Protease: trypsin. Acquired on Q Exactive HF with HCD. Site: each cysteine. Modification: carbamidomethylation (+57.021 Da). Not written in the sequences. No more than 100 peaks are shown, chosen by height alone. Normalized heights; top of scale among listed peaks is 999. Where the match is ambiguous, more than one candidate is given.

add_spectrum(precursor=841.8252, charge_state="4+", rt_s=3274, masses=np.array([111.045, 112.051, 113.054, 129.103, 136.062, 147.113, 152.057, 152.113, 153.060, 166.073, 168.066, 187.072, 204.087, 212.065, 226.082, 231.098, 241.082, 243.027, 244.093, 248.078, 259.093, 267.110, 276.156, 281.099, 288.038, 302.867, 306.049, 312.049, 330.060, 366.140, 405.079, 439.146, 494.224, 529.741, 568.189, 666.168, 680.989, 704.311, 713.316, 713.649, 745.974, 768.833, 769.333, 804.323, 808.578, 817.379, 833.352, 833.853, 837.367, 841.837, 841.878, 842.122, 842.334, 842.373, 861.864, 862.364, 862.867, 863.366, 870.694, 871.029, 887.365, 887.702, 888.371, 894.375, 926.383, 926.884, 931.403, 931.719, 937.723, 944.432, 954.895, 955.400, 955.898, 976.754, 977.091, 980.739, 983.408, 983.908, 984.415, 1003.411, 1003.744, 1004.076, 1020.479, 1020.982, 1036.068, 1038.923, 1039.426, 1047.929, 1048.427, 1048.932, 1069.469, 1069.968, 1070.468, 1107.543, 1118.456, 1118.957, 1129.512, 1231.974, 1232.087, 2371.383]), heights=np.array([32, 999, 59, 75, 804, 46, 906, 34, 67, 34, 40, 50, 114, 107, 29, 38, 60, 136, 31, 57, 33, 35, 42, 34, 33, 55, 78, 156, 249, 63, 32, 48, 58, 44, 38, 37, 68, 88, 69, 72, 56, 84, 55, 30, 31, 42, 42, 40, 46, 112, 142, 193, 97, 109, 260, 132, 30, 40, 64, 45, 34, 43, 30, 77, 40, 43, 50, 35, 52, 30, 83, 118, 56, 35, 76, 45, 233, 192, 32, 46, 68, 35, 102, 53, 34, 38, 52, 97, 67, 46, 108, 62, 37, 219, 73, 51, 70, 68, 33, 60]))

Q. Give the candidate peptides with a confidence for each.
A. EES[Phospho]EEAKEEEEGGEGEEGEETKEAEEEEK [very high]

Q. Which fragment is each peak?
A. {"147.113": "y1+ +K", "276.156": "y2+ +E", "704.311": "y12++", "768.833": "y13++ +E", "833.352": "y14++ +E", "861.864": "y15++ +G", "926.383": "y16++ +E", "954.895": "y17++ +G", "983.408": "y18++ +G", "1047.929": "y19++ +E", "870.694": "y23+++", "894.375": "y24+++ +A", "1036.068": "y27+++ +S[Phospho]EE", "259.093": "b2+ +EE", "129.103": "y1-H2O+", "1038.923": "y19-H2O++", "241.082": "b2-H2O+", "666.168": "b5-H2O+", "231.098": "a2+", "769.333": "y13++ isotope", "833.853": "y14++ isotope", "862.364": "y15++ isotope", "862.867": "y15++ 2nd isotope", "863.366": "y15++ 3rd isotope", "871.029": "y23+++ isotope", "926.884": "y16++ isotope", "955.400": "y17++ isotope", "955.898": "y17++ 2nd isotope", "983.908": "y18++ isotope", "984.415": "y18++ 2nd isotope", "1039.426": "y19-H2O++ isotope", "1048.427": "y19++ isotope", "1048.932": "y19++ 2nd isotope"}

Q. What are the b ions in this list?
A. b2.

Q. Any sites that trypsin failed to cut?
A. 2 (after K7 and K22).

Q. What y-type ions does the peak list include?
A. y1, y2, y12, y13, y14, y15, y16, y17, y18, y19, y23, y24 and y27.